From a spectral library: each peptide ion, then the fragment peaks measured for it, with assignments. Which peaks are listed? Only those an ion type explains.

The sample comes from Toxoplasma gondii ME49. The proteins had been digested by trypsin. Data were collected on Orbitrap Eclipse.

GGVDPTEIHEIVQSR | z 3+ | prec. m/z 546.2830
peak_mz 110.071; intensity 5; ion immonium H / peak_mz 129.102; intensity 7; ion internal GV-CO / peak_mz 157.097; intensity 3; ion internal GV / peak_mz 171.113; intensity 4; ion internal PT-CO / peak_mz 175.119; intensity 3; ion y1+ / peak_mz 181.097; intensity 3; ion internal PT-H2O / peak_mz 186.124; intensity 3; ion a3+ / peak_mz 187.108; intensity 4; ion internal VD-CO /
peak_mz 199.108; intensity 4; ion internal PT / peak_mz 214.119; intensity 15; ion b3+ / peak_mz 215.103; intensity 11; ion internal VD / peak_mz 262.149; intensity 4; ion y2+ / peak_mz 267.109; intensity 3; ion internal HE / peak_mz 272.126; intensity 3; ion internal GVD / peak_mz 310.141; intensity 8; ion internal PTE-H2O / peak_mz 328.151; intensity 13; ion internal PTE /
peak_mz 329.147; intensity 10; ion b4+ / peak_mz 380.195; intensity 4; ion internal EIH / peak_mz 390.210; intensity 7; ion y3+ / peak_mz 434.737; intensity 24; ion y7++ / peak_mz 441.236; intensity 6; ion internal PTEI / peak_mz 443.179; intensity 8; ion internal DPTE / peak_mz 489.279; intensity 13; ion y4+ / peak_mz 491.278; intensity 10; ion y8++ /
peak_mz 555.800; intensity 7; ion y9++ / peak_mz 578.294; intensity 5; ion internal PTEIH / peak_mz 597.318; intensity 7; ion y10-H2O++ / peak_mz 602.362; intensity 21; ion y5+ / peak_mz 606.324; intensity 21; ion y10++ / peak_mz 645.844; intensity 11; ion y11-H2O++ / peak_mz 654.850; intensity 100; ion y11++ / peak_mz 703.359; intensity 5; ion y12-H2O++ /
peak_mz 712.363; intensity 36; ion y12++ / peak_mz 731.405; intensity 38; ion y6+ / peak_mz 868.464; intensity 64; ion y7+ / peak_mz 981.547; intensity 22; ion y8+ / peak_mz 1110.589; intensity 12; ion y9+ / peak_mz 1211.638; intensity 9; ion y10+
Estimated probability: 99%

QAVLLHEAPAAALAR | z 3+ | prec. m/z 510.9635
peak_mz 102.055; intensity 5; ion immonium E / peak_mz 110.071; intensity 38; ion immonium H / peak_mz 169.098; intensity 8; ion internal AP / peak_mz 172.108; intensity 8; ion a2+ / peak_mz 175.120; intensity 25; ion y1+ / peak_mz 182.093; intensity 8; ion b2-H2O+ / peak_mz 200.103; intensity 6; ion b2+ / peak_mz 229.130; intensity 7; ion y2-NH3+ /
peak_mz 246.157; intensity 8; ion y2+ / peak_mz 249.099; intensity 5; ion internal HE-H2O / peak_mz 251.152; intensity 11; ion internal LH / peak_mz 267.109; intensity 12; ion internal HE / peak_mz 281.161; intensity 8; ion b3-H2O+ / peak_mz 322.700; intensity 35; ion b6-H2O++ / peak_mz 335.209; intensity 23; ion y7++ / peak_mz 359.243; intensity 20; ion y3+ /
peak_mz 364.235; intensity 7; ion internal LLH / peak_mz 387.222; intensity 48; ion b7-H2O++ / peak_mz 394.248; intensity 19; ion b4-H2O+ / peak_mz 395.233; intensity 9; ion b4-NH3+ / peak_mz 422.742; intensity 25; ion b8-H2O++ / peak_mz 430.281; intensity 28; ion y4+ / peak_mz 493.277; intensity 5; ion internal LLHE / peak_mz 501.318; intensity 50; ion y5+ /
peak_mz 503.780; intensity 22; ion y10++ / peak_mz 507.334; intensity 23; ion b5-H2O+ / peak_mz 560.318; intensity 6; ion y11++ / peak_mz 572.356; intensity 47; ion y6+ / peak_mz 645.377; intensity 9; ion b6-NH3+ / peak_mz 669.410; intensity 100; ion y7+ / peak_mz 701.916; intensity 8; ion y14++ / peak_mz 740.447; intensity 47; ion y8+ /
peak_mz 773.433; intensity 9; ion b7-H2O+ / peak_mz 774.418; intensity 29; ion b7-NH3+ / peak_mz 845.457; intensity 44; ion b8-NH3+ / peak_mz 869.491; intensity 39; ion y9+ / peak_mz 1006.556; intensity 14; ion y10+ / peak_mz 1013.547; intensity 10; ion b10-NH3+
Estimated probability: 99%

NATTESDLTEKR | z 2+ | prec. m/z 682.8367
peak_mz 158.092; intensity 33; ion a2+ / peak_mz 169.061; intensity 3; ion b2-NH3+ / peak_mz 173.092; intensity 3; ion internal AT / peak_mz 175.119; intensity 12; ion y1+ / peak_mz 185.092; intensity 8; ion internal TT-H2O / peak_mz 186.087; intensity 32; ion b2+ / peak_mz 203.103; intensity 6; ion internal TT / peak_mz 231.098; intensity 3; ion internal TE /
peak_mz 269.125; intensity 9; ion b3-H2O+ / peak_mz 270.109; intensity 6; ion b3-NH3+ / peak_mz 287.136; intensity 12; ion b3+ / peak_mz 303.214; intensity 19; ion y2+ / peak_mz 370.173; intensity 13; ion b4-H2O+ / peak_mz 424.728; intensity 4; ion y7++ / peak_mz 432.257; intensity 7; ion y3+ / peak_mz 480.244; intensity 6; ion y8-H2O++ /
peak_mz 489.249; intensity 6; ion y8++ / peak_mz 499.216; intensity 4; ion b5-H2O+ / peak_mz 530.768; intensity 6; ion y9-H2O++ / peak_mz 533.306; intensity 13; ion y4+ / peak_mz 539.774; intensity 17; ion y9++ / peak_mz 581.291; intensity 15; ion y10-H2O++ / peak_mz 590.297; intensity 38; ion y10++ / peak_mz 616.808; intensity 4; ion y11-H2O++ /
peak_mz 617.297; intensity 5; ion y11-NH3++ / peak_mz 625.816; intensity 15; ion y11++ / peak_mz 646.389; intensity 31; ion y5+ / peak_mz 673.831; intensity 14; ion precursor-H2O++ / peak_mz 674.324; intensity 13; ion precursor-NH3++ / peak_mz 761.416; intensity 21; ion y6+ / peak_mz 830.434; intensity 3; ion y7-H2O+ / peak_mz 848.446; intensity 75; ion y7+ /
peak_mz 959.478; intensity 10; ion y8-H2O+ / peak_mz 977.489; intensity 66; ion y8+ / peak_mz 1060.526; intensity 7; ion y9-H2O+ / peak_mz 1061.512; intensity 3; ion y9-NH3+ / peak_mz 1078.535; intensity 100; ion y9+ / peak_mz 1161.569; intensity 6; ion y10-H2O+ / peak_mz 1179.583; intensity 78; ion y10+ / peak_mz 1250.614; intensity 3; ion y11+
Estimated probability: 99%

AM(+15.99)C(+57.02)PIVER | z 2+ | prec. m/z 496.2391
peak_mz 84.044; intensity 5; ion immonium E-H2O / peak_mz 86.096; intensity 6; ion immonium L/I / peak_mz 133.042; intensity 10; ion immonium C(cam) / peak_mz 155.081; intensity 10; ion b2-CH4SO+ / peak_mz 175.118; intensity 14; ion y1+ / peak_mz 183.148; intensity 2; ion internal PI-CO / peak_mz 211.144; intensity 4; ion internal PI / peak_mz 219.079; intensity 29; ion b2+ /
peak_mz 304.161; intensity 6; ion y2+ / peak_mz 307.187; intensity 7; ion y5++ / peak_mz 308.074; intensity 4; ion internal M(+15.99)C(+57.02) / peak_mz 310.214; intensity 1; ion internal PIV / peak_mz 315.112; intensity 10; ion b3-CH4SO+ / peak_mz 351.117; intensity 2; ion a3+ / peak_mz 361.099; intensity 2; ion b3-H2O+ / peak_mz 371.175; intensity 6; ion internal C(+57.02)PI /
peak_mz 378.199; intensity 4; ion y6-H2O++ / peak_mz 379.110; intensity 8; ion b3+ / peak_mz 386.203; intensity 2; ion y3-NH3+ / peak_mz 387.203; intensity 10; ion y6++ / peak_mz 403.229; intensity 11; ion y3+ / peak_mz 428.722; intensity 5; ion y7-CH4SO++ / peak_mz 460.722; intensity 4; ion y7++ / peak_mz 464.240; intensity 15; ion precursor-CH4SO++ /
peak_mz 470.243; intensity 2; ion internal C(+57.02)PIV / peak_mz 516.313; intensity 8; ion y4+ / peak_mz 596.340; intensity 3; ion y5-NH3+ / peak_mz 613.367; intensity 100; ion y5+ / peak_mz 755.391; intensity 2; ion y6-H2O+ / peak_mz 756.371; intensity 6; ion y6-NH3+ / peak_mz 773.398; intensity 99; ion y6+
Estimated probability: 99%